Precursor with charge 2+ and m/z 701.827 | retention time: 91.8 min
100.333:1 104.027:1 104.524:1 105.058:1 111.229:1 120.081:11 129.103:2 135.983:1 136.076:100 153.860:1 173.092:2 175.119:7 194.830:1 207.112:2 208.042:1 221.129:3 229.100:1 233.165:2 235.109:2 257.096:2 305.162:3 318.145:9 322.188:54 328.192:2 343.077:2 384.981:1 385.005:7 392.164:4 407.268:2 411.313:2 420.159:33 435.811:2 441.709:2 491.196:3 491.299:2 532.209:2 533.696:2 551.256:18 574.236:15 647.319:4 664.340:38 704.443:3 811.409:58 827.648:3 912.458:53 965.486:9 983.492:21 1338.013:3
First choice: C[+39.9949]LYATFLNDFR 0.75; or something unlisted 0.25
Measured neutral mass: 1401.639 Da
Marked peaks: imm(Y) = 136.076, y6 = 811.409, y2 = 322.188, y7 = 912.458, y5 = 664.340, b3 = 420.159, y8 = 983.492, y4 = 551.256, b5-18 = 574.236, imm(F) = 120.081, y8-18 = 965.486, y1 = 175.119, y5-17 = 647.319, a3 = 392.164, b4 = 491.196, y2-17 = 305.162, int. YA = 235.109, int. YA-28 = 207.112, b2 = 257.096, int. AT = 173.092, a2 = 229.100

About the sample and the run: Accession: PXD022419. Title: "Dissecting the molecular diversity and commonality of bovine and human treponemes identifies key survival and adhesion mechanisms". Digestion of the proteins employed trypsin. Data acquired on Q Exactive.